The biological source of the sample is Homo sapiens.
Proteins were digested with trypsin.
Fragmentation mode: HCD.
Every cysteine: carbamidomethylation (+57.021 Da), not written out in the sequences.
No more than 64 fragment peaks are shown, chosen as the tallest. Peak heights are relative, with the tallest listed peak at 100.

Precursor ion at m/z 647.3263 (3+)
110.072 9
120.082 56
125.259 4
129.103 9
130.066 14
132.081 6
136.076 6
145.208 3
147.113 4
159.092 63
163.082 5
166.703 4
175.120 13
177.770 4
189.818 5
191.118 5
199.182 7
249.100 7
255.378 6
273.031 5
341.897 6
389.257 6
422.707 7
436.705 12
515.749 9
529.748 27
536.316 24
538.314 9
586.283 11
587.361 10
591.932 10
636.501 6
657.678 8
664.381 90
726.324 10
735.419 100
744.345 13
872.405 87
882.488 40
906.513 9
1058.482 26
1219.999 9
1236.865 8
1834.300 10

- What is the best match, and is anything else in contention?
  (pyro)-QHSLHSAQWFAGAFTLR
Confidence: very strong
Other possibilities: none close

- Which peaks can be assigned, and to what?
  110.07 [H immonium] | 120.08 [F immonium] | 159.09 [W immonium] | 175.12 [y1] | 249.10 [b2] | 389.26 [y3] | 436.71 [b8 2+] | 529.75 [b9 2+] | 536.32 [y4] | 586.28 [b5] | 664.38 [y6] | 726.32 [b7-H2O] | 735.42 [y7] | 744.35 [b7] | 872.41 [b8] | 882.49 [y8] | 1058.48 [b9]

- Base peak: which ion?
  The peak at m/z 735.419 belongs to y7, i.e. the last 7 residues (AGAFTLR), charge 1+.